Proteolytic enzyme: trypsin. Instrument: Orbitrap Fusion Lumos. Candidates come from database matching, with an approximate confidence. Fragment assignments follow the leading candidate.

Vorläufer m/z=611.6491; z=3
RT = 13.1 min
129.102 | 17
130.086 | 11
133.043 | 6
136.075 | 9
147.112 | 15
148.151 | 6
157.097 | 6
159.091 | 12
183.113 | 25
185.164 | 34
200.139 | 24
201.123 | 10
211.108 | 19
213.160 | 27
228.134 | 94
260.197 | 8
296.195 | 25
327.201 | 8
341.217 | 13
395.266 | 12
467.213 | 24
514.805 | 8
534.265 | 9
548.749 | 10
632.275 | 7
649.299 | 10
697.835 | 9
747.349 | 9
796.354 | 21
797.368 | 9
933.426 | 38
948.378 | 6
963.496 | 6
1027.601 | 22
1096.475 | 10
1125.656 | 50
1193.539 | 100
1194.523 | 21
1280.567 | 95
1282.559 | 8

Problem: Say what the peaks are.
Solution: 147.11 y1; 534.27 y4; 649.30 y5; 796.35 y6; 933.43 y7; 467.21 y7^2; 1096.48 y8; 548.75 y8^2; 1193.54 y9; 1280.57 y10; 228.13 b2; 341.22 b3; 129.10 y1-H2O; 130.09 y1-NH3; 632.28 y5-NH3; 211.11 b2-NH3; 200.14 a2; 183.11 internal IS-H2O; 185.16 internal IV-CO; 201.12 internal IS; 213.16 internal IV; 327.20 internal NIV; 136.08 Y immonium; 159.09 W immonium

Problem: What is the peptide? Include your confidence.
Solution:
- LNIVISPYHFDNSWK (very strong, 99%)

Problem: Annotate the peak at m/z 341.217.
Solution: mz=341.217; ion=b3; description=the first 3 residues (LNI), charge 1+

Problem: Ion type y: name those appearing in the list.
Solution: y1, y4, y5, y6, y7, y8, y9 and y10.

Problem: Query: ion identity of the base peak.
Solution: The signal at m/z 1193.539 corresponds to y9, namely the last 9 residues (PYHFDNSWK), charge 1+.